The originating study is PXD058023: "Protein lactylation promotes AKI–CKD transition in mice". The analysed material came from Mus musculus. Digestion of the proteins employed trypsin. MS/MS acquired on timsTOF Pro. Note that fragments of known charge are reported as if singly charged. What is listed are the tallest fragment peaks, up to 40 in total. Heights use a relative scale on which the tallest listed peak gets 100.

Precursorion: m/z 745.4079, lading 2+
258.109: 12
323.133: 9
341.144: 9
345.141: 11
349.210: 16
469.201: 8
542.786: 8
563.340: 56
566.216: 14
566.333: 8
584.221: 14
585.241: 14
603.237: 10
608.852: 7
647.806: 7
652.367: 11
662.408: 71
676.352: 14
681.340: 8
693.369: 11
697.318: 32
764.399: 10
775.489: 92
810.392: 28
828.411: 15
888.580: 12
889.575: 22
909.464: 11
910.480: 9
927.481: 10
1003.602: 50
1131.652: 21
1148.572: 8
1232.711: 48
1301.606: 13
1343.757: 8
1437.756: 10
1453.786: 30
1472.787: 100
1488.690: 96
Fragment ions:
775.489 y6+
662.408 y5+
563.340 y4+
1003.602 y8+
1232.711 y10+
697.318 b6-H2O+
810.392 b7-H2O+
1131.652 y9+
349.210 y3+
828.411 b7+
258.109 b2+
888.580 y7+
345.141 int TQD
909.464 b8-H2O+
927.481 b8+
341.144 b3-H2O+
1343.757 y11-NH3+
566.333 y9++
469.201 b4-H2O+
Peptide call: EQTQDLIVK(+86.04)TTK 0.90
Mods: hydroxyisobutyrylation on K9
Theoretical neutral mass: 1488.8035 Da
Mass error: -1.5 ppm
Matched intensity: 55%
Bond coverage: 8 of 11
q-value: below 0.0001
Precursor neutral mass: 1488.801 Da
Residues the ladder does not order: E1-Q2, T10-K12